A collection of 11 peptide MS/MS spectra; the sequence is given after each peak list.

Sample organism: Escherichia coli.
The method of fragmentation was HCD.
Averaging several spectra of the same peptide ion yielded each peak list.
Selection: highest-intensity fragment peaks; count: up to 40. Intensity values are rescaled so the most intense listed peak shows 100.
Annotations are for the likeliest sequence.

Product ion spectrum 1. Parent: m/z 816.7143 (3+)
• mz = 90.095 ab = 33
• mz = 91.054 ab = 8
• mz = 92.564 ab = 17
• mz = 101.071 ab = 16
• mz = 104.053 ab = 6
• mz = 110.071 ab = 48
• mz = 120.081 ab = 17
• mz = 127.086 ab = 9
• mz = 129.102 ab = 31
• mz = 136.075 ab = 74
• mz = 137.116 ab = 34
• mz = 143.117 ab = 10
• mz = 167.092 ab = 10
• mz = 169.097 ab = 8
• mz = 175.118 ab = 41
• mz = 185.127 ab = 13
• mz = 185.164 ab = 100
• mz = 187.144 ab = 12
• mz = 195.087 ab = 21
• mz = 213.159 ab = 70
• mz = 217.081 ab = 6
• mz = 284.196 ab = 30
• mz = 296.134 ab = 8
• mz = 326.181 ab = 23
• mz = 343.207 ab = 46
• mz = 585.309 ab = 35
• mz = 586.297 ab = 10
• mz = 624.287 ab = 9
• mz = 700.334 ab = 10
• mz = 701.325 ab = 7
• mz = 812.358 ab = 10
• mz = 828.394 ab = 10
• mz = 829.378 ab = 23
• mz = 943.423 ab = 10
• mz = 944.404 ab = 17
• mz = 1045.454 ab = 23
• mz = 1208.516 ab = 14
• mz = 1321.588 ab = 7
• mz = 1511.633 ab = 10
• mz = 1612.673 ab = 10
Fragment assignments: 175.118 = y1, 343.207 = y3, 586.297 = y5, 701.325 = y6, 829.378 = y7, 944.404 = y8, 1045.454 = y9, 1208.516 = y10, 1321.588 = y11, 1511.633 = y13, 1612.673 = y14, 213.159 = b2, 284.196 = b3, 326.181 = y3-NH3, 812.358 = y7-NH3, 185.164 = a2, 167.092 = GH-CO internal, 169.097 = PA internal, 195.087 = GH internal, 217.081 = TD internal, 296.134 = GHT internal, 101.071 = immonium Q, 104.053 = immonium M, 110.071 = immonium H, 136.075 = immonium Y
Sequences that fit:
1) LVAMGGIGHTSCLYTDQDN[Deamidated]QPAR (near certain, 98%)

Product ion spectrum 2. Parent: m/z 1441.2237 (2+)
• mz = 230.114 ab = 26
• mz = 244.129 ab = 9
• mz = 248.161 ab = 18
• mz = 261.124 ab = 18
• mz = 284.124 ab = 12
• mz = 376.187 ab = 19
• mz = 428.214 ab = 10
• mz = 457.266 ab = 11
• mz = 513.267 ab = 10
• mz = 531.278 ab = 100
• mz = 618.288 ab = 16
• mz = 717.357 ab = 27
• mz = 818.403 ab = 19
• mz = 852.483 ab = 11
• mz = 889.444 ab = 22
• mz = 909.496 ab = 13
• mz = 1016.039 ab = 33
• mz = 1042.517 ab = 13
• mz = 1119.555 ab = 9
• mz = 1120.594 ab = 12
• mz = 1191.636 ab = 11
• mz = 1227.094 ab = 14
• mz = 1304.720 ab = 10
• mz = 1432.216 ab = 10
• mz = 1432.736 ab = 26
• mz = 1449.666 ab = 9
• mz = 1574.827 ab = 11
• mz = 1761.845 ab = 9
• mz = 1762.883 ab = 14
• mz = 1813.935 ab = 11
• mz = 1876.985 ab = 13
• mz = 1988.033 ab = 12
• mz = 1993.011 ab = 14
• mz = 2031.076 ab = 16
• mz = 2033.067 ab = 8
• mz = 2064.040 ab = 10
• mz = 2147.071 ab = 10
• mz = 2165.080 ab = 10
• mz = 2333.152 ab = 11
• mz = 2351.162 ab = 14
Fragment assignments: 248.161 = y2, 531.278 = y5, 717.357 = y6, 818.403 = y7, 889.444 = y8, 1119.555 = y10, 1449.666 = y13, 1761.845 = y16, 1227.094 = y22^2+, 1120.594 = b10, 1191.636 = b11, 1304.720 = b12, 1762.883 = b16, 1993.011 = b18, 2064.040 = b19, 2165.080 = b20, 2351.162 = b21, 513.267 = y5-H2O, 2147.071 = b20-H2O, 2333.152 = b21-H2O, 1432.216 = prec-H2O^2+, 284.124 = PAD internal, 1432.736 = prec-H2O^2+ iso1
Sequences that fit:
1) LTITPETINHALQSQDMVATWPADTK (very likely, 90%)

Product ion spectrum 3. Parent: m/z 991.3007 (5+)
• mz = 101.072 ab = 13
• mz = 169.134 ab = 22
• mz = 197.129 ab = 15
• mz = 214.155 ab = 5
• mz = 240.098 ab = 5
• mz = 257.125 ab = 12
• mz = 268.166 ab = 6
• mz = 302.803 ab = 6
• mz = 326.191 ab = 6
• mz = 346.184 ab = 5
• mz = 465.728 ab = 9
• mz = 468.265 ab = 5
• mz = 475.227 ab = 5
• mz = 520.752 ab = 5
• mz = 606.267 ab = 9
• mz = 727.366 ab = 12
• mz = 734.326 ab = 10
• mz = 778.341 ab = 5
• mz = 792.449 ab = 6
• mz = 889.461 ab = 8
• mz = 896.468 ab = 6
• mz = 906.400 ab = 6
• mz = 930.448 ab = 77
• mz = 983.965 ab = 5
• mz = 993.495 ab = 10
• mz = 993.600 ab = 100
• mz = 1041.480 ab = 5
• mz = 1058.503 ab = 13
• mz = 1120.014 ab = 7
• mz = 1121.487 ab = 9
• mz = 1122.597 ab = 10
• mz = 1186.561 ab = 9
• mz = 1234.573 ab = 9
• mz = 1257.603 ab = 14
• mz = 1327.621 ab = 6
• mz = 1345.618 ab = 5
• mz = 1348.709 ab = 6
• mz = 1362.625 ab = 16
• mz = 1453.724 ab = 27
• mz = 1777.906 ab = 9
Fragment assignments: 346.184 = y3, 475.227 = y4, 606.267 = y5, 734.326 = y6, 930.448 = y8, 465.728 = y8^2+, 1058.503 = y9, 1186.561 = y10, 1257.603 = y11, 1453.724 = y13, 727.366 = y13^2+, 1777.906 = y16, 889.461 = y16^2+, 778.341 = b8, 906.400 = b9, 1121.487 = b11, 1234.573 = b12, 1362.625 = b13, 1041.480 = y9-NH3, 520.752 = y9-H2O^2+, 1345.618 = b13-NH3, 169.134 = PV-CO internal, 197.129 = PV internal, 257.125 = QQ internal, 268.166 = PVA internal, 101.072 = immonium Q
Sequences that fit:
1) MGTTSTAQQSQIQPVQQPQIQATQQPQIQPVQPVAQQPVQMENGR (very likely, 90%)

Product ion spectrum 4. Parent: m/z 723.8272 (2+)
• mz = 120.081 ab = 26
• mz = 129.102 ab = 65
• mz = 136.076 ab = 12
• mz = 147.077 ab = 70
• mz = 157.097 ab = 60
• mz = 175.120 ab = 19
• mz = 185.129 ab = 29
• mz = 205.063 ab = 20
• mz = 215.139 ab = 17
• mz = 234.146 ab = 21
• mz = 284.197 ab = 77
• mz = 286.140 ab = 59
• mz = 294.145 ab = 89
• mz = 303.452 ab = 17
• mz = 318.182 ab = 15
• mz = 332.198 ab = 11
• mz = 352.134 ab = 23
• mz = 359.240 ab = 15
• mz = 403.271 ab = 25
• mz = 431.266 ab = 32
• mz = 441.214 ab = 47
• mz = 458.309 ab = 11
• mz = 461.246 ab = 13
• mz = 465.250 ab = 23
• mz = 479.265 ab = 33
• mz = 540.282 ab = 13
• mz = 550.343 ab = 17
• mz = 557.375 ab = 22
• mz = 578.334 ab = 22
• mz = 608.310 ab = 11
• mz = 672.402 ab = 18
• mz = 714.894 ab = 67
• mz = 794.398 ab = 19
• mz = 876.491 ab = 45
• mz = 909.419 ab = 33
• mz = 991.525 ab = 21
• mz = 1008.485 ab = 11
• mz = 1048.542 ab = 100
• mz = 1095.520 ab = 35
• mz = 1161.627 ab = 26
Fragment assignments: 175.120 = y1, 461.246 = y4, 608.310 = y5, 794.398 = y6, 909.419 = y7, 1008.485 = y8, 1095.520 = y9, 205.063 = b2, 352.134 = b3, 120.081 = immonium F
Sequences that fit:
1) M[Oxidation]GFSVDWFTQGR (near certain, 99%)

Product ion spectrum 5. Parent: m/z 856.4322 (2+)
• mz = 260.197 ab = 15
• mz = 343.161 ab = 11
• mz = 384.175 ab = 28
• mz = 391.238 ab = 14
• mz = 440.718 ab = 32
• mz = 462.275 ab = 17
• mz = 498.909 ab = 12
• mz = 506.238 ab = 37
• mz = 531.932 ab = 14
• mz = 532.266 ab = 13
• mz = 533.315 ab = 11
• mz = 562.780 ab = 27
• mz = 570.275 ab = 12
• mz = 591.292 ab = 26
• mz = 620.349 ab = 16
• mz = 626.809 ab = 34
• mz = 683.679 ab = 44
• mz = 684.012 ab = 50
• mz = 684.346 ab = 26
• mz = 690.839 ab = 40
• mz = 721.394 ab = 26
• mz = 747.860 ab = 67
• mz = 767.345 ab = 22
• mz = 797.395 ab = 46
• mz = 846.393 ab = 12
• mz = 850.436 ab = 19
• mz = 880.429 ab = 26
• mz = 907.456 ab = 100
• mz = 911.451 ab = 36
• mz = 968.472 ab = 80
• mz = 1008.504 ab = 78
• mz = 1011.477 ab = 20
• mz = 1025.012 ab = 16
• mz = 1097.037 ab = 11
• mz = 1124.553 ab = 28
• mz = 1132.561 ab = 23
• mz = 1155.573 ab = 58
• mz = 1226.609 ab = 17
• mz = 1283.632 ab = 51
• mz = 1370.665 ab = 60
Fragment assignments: 260.197 = y2, 391.238 = y3, 462.275 = y4, 533.315 = y5, 620.349 = y6, 721.394 = y7, 850.436 = y8, 907.456 = y9, 1008.504 = y10, 1155.573 = y11, 1226.609 = y12, 1283.632 = y13, 1370.665 = y14
Sequences that fit:
1) LN[Deamidated]LSGAFTGETSAAMLK (near certain, 99%)

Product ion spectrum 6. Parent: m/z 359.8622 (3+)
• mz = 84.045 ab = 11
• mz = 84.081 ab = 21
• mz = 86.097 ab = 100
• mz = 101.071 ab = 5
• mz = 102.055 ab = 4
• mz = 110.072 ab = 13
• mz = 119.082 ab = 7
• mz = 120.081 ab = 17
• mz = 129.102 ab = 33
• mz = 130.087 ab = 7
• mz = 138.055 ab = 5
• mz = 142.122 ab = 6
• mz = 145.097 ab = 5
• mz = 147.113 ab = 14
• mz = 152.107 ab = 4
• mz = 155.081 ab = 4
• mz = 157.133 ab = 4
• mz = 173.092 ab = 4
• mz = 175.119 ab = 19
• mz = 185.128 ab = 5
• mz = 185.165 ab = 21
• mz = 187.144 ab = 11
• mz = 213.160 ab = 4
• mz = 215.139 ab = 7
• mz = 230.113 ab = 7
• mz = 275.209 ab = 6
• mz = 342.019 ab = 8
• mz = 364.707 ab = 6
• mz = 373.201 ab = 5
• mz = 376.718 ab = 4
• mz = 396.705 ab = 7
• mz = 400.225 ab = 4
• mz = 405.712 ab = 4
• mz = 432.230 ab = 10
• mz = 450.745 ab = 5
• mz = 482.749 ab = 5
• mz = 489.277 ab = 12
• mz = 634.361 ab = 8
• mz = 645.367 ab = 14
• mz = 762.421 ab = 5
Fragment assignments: 147.113 = y1, 489.277 = y4, 645.367 = y6, 396.705 = y7^2+, 482.749 = y9^2+, 215.139 = b2, 129.102 = y1-H2O, 130.087 = y1-NH3, 364.707 = y7-CH4SO^2+, 450.745 = y9-CH4SO^2+, 187.144 = a2, 145.097 = TA-CO internal, 155.081 = TA-H2O internal, 173.092 = TA internal, 84.045 = immonium E-H2O, 84.081 = immonium K-NH3, 86.097 = immonium L/I, 102.055 = immonium E
Sequences that fit:
1) LTAM[Oxidation]GVGERK (near certain, 99%)

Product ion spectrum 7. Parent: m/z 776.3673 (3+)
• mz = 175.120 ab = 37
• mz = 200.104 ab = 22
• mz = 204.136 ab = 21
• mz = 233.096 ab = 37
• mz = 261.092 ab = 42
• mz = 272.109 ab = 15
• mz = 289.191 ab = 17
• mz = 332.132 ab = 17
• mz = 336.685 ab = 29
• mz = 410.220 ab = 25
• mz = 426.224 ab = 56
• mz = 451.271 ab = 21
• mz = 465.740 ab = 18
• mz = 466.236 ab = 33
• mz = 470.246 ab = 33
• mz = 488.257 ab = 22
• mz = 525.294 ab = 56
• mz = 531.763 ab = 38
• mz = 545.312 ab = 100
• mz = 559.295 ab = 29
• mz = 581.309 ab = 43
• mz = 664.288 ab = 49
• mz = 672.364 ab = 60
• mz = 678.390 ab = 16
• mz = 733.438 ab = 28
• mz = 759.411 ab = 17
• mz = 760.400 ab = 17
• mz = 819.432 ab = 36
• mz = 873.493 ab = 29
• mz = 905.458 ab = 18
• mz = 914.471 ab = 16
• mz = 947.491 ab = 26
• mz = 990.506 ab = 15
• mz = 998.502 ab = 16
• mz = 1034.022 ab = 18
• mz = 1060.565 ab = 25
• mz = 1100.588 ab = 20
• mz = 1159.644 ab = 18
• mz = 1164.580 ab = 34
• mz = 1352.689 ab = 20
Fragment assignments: 204.136 = y2, 466.236 = y4, 678.390 = y6, 905.458 = y16^2+, 998.502 = y17^2+, 1034.022 = y18^2+, 261.092 = b2, 332.132 = b3, 233.096 = a2
Sequences that fit:
1) MEAWNNQQGGNKYQVIFDGK (very likely, 90%)

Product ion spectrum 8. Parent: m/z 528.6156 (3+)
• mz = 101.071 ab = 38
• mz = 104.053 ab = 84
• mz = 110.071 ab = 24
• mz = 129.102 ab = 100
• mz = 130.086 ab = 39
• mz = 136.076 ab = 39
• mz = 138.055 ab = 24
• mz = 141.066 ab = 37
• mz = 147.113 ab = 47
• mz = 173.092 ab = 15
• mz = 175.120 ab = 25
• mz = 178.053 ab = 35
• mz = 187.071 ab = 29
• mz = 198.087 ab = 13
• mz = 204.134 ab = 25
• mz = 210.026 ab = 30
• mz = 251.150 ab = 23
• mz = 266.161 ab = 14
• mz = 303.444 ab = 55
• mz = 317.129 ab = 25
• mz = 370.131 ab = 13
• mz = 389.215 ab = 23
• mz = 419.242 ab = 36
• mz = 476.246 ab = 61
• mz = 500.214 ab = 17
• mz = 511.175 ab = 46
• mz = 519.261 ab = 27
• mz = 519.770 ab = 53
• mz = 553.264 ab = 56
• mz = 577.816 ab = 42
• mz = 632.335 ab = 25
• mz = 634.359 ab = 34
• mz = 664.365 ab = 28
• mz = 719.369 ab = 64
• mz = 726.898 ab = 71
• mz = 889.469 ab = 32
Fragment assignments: 147.113 = y1, 204.134 = y2, 389.215 = y4, 476.246 = y5, 632.335 = y7, 719.369 = y8, 889.469 = y10, 577.816 = y12^2+, 634.359 = y13^2+, 726.898 = y15^2+, 317.129 = b3, 129.102 = y1-H2O, 130.086 = y1-NH3, 251.150 = LH internal, 266.161 = HK internal, 101.071 = immonium Q, 104.053 = immonium M, 110.071 = immonium H
Sequences that fit:
1) MGQLHKGISGVSGQGK (near certain, 99%)

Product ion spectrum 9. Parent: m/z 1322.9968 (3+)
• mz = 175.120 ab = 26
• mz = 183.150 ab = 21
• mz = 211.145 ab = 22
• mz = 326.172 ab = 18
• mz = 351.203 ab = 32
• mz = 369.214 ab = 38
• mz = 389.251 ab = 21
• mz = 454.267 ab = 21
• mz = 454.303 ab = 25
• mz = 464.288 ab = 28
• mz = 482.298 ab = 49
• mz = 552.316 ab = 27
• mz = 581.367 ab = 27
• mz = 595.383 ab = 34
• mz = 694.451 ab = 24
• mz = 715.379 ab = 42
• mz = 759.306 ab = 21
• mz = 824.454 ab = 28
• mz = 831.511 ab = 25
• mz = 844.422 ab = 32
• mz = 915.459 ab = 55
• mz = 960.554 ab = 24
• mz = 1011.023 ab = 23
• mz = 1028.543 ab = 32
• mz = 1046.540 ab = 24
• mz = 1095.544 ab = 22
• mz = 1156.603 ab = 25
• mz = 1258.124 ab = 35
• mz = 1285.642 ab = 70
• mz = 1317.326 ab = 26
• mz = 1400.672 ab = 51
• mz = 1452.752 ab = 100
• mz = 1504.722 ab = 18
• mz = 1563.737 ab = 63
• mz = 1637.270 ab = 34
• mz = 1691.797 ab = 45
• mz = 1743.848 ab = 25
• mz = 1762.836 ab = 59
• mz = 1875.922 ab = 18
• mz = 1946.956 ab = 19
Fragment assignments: 175.120 = y1, 389.251 = y3, 552.316 = y4, 715.379 = y5, 844.422 = y6, 915.459 = y7, 1028.543 = y8, 1156.603 = y9, 1285.642 = y10, 1400.672 = y11, 1563.737 = y12, 1691.797 = y13, 1762.836 = y14, 1875.922 = y15, 1946.956 = y16, 1095.544 = y18^2+, 1258.124 = y21^2+, 1637.270 = y27^2+, 211.145 = b2, 369.214 = b4, 482.298 = b5, 595.383 = b6, 694.451 = b7, 831.511 = b8, 960.554 = b9, 1452.752 = b13, 1011.023 = b18^2+, 1046.540 = b19^2+, 351.203 = b4-H2O, 464.288 = b5-H2O, 183.150 = a2, 454.303 = a5, 1317.326 = prec-NH3^3+, 326.172 = PLD internal, 454.267 = PLDK internal, 581.367 = PASILV internal
Sequences that fit:
1) LPASILVHENSYQPLDKDALAQYDEQLAEYYLTR (near certain, 99%)

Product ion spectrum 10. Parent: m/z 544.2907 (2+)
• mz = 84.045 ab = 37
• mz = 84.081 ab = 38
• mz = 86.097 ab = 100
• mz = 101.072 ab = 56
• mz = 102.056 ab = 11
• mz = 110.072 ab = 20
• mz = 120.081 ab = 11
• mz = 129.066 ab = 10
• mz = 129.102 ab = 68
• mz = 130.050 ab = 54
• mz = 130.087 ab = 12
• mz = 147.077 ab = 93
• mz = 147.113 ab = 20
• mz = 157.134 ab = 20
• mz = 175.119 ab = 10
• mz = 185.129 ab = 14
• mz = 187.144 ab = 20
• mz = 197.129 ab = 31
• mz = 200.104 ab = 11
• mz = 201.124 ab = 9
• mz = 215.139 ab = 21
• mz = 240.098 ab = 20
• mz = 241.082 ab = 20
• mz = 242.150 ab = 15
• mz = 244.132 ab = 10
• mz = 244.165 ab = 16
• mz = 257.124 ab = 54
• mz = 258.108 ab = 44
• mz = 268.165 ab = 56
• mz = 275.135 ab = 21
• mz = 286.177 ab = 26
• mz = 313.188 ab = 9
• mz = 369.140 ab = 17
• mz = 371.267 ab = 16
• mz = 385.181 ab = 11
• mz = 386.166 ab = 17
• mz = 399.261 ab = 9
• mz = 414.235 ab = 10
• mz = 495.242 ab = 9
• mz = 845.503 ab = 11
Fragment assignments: 147.077 = y1, 275.135 = y2, 215.139 = b2, 286.177 = b3, 399.261 = b4, 129.066 = y1-H2O, 130.050 = y1-NH3, 257.124 = y2-H2O, 258.108 = y2-NH3, 385.181 = y3-H2O, 386.166 = y3-NH3, 197.129 = b2-H2O, 268.165 = b3-H2O, 187.144 = a2, 371.267 = a4, 157.134 = AI-CO internal, 185.129 = AI internal, 200.104 = AQ internal, 242.150 = IQ internal, 313.188 = AIQ internal, 414.235 = TAIQ internal, 84.045 = immonium Q-NH3, 86.097 = immonium L/I, 101.072 = immonium Q
Sequences that fit:
1) LTAIQSAQQQ (near certain, 99%)

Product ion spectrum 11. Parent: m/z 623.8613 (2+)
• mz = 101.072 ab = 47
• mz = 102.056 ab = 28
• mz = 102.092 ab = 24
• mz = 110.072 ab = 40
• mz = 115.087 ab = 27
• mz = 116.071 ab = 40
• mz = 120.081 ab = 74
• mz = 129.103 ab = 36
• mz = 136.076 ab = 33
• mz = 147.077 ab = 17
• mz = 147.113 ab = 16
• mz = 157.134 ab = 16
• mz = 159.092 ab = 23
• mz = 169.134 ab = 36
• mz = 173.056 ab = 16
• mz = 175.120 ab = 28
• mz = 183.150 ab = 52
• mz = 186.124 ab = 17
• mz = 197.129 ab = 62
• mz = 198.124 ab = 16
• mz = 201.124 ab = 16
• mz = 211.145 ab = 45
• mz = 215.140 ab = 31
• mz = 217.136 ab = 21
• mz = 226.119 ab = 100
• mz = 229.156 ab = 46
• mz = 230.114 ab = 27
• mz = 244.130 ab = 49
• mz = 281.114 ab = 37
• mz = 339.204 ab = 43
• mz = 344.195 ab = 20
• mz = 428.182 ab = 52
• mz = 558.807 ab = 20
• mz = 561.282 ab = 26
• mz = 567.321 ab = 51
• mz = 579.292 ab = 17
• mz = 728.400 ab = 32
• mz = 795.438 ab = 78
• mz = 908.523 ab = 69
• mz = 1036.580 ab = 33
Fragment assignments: 175.120 = y1, 795.438 = y7, 908.523 = y8, 1036.580 = y9, 567.321 = y10^2+, 211.145 = b2, 339.204 = b3, 558.807 = y10-NH3^2+, 183.150 = a2, 101.072 = immonium Q, 120.081 = immonium F
Sequences that fit:
1) LPQLGTTIFTR (near certain, 99%)